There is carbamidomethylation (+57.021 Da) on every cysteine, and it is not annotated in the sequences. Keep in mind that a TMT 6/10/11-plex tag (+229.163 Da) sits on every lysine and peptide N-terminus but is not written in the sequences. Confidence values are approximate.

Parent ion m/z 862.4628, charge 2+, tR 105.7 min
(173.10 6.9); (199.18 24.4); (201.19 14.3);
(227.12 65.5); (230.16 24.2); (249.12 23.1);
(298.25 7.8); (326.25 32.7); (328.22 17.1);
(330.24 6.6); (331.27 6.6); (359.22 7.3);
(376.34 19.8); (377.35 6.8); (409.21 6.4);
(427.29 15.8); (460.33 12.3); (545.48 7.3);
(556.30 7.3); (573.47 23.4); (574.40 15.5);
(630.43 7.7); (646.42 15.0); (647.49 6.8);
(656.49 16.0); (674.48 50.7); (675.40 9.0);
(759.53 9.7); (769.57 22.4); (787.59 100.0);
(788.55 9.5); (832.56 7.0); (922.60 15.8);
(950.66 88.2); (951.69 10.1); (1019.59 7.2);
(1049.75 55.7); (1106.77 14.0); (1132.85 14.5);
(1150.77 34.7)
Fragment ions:
- 249.12: y2+
- 574.40: y5+
- 675.40: y6+
- 359.22: b1+
- 460.33: b2+
- 573.47: b3+
- 674.48: b4+
- 787.59: b5+
- 950.66: b6+
- 1049.75: b7+
- 1150.77: b8+
- 330.24: y3-H2O+
- 556.30: y5-H2O+
- 656.49: b4-H2O+
- 769.57: b5-H2O+
- 1132.85: b8-H2O+
- 545.48: a3+
- 646.42: a4+
- 759.53: a5+
- 922.60: a6+
- 788.55: b5+ iso1
- 951.69: b6+ iso1
Proposed peptides:
1. ETLTLYVTPEVTE (confidence 99%)
Modified residues: only the fixed ones
Formula: C75[13C]4H127N14[15N]O27
Calculated monoisotopic mass: 1722.9130 Da
Intensity explained: 66%
Backbone bonds with an ion: 9 of 12
Protein match: Serine protease HTRA2, mitochondrial (HTRA2, O43464)
Species: Homo sapiens
Neutral mass: 1722.911 Da

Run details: Organism: Homo sapiens. enzyme=trypsin. The mass spectrometer used was Orbitrap Fusion, with HCD as the fragmentation method. Fragments were measured at unit resolution, so match them within 0.5 m/z.